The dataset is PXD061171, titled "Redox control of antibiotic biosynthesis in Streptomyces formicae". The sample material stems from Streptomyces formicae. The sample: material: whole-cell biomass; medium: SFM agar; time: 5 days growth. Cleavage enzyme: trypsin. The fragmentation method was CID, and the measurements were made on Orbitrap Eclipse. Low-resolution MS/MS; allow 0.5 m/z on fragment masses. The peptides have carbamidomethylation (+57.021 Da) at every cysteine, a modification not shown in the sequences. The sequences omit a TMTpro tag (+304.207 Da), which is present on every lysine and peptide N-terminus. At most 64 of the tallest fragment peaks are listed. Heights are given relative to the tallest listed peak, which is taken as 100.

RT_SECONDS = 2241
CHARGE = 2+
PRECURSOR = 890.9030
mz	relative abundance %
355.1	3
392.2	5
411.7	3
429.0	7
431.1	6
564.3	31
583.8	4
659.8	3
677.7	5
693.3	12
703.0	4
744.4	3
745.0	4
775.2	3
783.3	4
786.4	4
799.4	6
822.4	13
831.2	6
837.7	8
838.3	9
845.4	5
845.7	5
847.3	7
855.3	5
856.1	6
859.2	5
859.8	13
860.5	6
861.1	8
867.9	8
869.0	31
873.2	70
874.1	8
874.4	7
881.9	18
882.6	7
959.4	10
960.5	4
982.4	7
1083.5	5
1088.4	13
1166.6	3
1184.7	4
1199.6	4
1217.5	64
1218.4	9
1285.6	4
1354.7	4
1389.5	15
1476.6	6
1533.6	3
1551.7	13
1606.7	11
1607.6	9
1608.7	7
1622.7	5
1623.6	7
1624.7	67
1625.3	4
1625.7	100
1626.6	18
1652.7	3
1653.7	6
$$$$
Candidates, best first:
#1 SGDEECTTTSYAR [0.99]
Calculated mass: 1779.7906 Da; Mass error: +0.5 ppm; Backbone bonds with an ion: 8 of 12; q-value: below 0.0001; Protein: Teneurin-like YD-shell domain-containing protein (KY5_7924c, A0A291QN10); Position in protein: 921-933; Precursor neutral mass: 1779.791 Da
What each peak is: {"y7": 799.4, "y8": 959.4, "y9": 1088.4, "y10": 1217.5, "y12": 1389.5, "b3": 564.3, "b4": 693.3, "b5": 822.4, "b6": 982.4, "b7": 1083.5, "b9": 1285.6, "b12": 1606.7, "y10-H2O": 1199.6, "b8-H2O": 1166.6, "b10-H2O": 1354.7, "precursor-H2O^2": 881.9, "y8 13C": 960.5, "y10 13C": 1218.4, "b12 13C": 1607.6}